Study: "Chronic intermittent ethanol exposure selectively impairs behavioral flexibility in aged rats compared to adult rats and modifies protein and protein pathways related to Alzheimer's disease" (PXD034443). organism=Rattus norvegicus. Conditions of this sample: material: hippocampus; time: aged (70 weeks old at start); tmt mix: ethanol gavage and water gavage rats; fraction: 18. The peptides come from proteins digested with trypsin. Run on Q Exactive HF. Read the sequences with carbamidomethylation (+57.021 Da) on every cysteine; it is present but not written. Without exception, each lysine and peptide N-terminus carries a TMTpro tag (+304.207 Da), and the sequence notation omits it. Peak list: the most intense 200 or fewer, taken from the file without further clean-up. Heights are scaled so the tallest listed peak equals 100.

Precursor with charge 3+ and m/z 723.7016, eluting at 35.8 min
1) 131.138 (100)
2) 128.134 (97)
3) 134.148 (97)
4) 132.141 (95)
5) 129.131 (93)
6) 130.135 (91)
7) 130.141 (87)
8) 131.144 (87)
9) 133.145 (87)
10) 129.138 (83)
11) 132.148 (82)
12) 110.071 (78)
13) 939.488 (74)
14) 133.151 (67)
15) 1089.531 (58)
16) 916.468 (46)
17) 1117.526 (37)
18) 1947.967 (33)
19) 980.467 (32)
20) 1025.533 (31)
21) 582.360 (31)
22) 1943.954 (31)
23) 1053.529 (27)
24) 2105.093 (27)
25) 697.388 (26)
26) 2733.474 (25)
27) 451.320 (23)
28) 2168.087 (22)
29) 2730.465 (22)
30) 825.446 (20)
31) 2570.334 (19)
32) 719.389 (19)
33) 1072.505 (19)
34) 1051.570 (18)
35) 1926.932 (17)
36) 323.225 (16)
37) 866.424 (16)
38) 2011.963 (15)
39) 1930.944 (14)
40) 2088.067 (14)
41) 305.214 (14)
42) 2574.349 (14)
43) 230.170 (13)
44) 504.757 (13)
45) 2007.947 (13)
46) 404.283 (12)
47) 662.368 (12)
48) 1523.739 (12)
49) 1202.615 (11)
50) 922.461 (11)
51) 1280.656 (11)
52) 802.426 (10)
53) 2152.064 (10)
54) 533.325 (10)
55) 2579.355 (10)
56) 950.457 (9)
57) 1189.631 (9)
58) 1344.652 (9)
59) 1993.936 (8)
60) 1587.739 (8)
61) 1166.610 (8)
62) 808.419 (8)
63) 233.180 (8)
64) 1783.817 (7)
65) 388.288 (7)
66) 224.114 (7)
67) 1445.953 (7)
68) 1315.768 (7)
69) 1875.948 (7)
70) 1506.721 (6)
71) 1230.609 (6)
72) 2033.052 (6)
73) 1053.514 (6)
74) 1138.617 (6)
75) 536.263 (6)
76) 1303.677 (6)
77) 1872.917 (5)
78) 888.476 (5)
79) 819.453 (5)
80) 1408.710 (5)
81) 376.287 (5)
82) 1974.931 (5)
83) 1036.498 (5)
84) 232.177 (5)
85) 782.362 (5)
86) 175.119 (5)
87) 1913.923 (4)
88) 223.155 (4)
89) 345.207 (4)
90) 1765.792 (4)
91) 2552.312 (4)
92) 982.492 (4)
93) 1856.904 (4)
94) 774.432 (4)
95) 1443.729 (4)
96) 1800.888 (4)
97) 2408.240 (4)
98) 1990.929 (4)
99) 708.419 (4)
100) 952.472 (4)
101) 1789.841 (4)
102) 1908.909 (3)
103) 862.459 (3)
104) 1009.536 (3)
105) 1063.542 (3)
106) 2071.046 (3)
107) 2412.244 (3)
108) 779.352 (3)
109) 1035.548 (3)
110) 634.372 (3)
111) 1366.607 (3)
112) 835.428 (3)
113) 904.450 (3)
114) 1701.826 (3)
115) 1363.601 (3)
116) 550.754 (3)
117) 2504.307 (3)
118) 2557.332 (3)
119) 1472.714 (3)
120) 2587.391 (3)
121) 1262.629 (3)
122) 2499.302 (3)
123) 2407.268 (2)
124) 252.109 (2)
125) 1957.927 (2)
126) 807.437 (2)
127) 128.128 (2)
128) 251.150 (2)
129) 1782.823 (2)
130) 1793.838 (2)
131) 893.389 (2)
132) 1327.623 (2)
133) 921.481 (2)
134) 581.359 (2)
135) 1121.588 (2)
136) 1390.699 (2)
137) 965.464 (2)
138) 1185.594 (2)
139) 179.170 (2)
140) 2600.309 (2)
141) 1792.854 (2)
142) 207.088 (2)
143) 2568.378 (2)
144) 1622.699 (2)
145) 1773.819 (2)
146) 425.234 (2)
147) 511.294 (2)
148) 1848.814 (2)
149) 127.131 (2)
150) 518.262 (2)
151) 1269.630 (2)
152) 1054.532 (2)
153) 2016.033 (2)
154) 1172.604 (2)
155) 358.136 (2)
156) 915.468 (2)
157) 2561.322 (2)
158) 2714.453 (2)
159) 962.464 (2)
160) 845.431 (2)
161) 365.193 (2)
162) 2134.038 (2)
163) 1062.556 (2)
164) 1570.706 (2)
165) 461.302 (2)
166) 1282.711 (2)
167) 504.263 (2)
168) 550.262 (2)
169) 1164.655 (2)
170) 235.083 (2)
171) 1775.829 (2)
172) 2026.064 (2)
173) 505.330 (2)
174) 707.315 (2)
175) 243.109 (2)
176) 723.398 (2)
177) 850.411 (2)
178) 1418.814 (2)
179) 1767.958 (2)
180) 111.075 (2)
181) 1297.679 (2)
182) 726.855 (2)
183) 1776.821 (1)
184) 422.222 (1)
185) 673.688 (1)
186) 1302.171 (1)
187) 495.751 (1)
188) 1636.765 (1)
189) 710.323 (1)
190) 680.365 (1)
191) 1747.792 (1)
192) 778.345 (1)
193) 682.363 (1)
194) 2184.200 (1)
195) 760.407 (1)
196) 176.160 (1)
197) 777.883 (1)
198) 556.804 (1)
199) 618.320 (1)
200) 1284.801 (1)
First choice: VEEGM(+15.99)NHINQDMK (very strong)
Elemental formula: C78[13C]14H151N21[15N]4O30S2 | Cleavages seen: 12 of 12 | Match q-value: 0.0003
Fragment assignments:
ion	m/z
y1	451.320
y2	582.360
y3	697.388
y4	825.446
y5	939.488
y7	1189.631
y8	1303.677
y11	1636.765
b1	404.283
b2	533.325
b3	662.368
b4	719.389
b5	866.424
b6	980.467
b7	1117.526
b8	1230.609
b9	1344.652
b10	1472.714
b11	1587.739
y3-NH3	680.365
y4-H2O	807.437
y4-NH3	808.419
y5-H2O	921.481
y5-NH3	922.461
y6-NH3	1035.548
y7-NH3	1172.604
y10-CH4SO	1443.729
y12-CH4SO	1701.826
y12-H2O	1747.792
b5-CH4SO	802.426
b6-CH4SO	916.468
b6-H2O	962.464
b7-CH4SO	1053.529
b7-H2O++	550.262
b7-NH3++	550.754
b8-CH4SO	1166.610
b9-CH4SO	1280.656
b9-NH3	1327.623
b10-CH4SO	1408.710
b11-CH4SO	1523.739
b11-NH3	1570.706
a1	376.287
a2	505.330
a3	634.372
a6	952.472
a7	1089.531
a8	1202.615
int(NQD)	358.136
int(NHI)	365.193
imm. H	110.071
tag ion	305.214
reporter	127.131
reporter	128.128
reporter	128.134
reporter	129.131
reporter	129.138
reporter	130.135
reporter	130.141
reporter	131.138
reporter	131.144
reporter	132.141
reporter	132.148
reporter	133.145
reporter	133.151
reporter	134.148
imm. H isotope	111.075
b7-CH4SO isotope	1054.532